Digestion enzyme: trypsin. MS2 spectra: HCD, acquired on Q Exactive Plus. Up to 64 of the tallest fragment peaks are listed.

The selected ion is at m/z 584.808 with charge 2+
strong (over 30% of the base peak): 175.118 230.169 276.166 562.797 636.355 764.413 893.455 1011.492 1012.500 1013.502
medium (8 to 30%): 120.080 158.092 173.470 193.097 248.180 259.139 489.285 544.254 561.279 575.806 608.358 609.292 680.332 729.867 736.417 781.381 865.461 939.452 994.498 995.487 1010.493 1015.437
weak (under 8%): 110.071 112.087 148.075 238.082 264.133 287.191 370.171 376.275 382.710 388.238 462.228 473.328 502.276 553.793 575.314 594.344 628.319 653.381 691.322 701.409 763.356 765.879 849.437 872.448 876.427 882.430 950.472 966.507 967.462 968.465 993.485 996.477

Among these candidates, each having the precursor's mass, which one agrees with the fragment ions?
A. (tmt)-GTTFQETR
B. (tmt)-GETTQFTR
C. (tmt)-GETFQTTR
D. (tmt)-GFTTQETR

Answer: A

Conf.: firm
Fragment annotation: imm(R-NH3) 112.087, imm(F) 120.080, y1-NH3 158.092, y1 175.118, intact tag 230.169, y2-NH3 259.139, y2 276.166, b1 287.191, b2 388.238, b3 489.285, p-H2O^2 575.806, a4 608.358, b4 636.355, y5 680.332, a5 736.417, b5 764.413, y6 781.381, a6 865.461, b6-NH3 876.427, y7 882.430, b6 893.455, a7 966.507, b7 994.498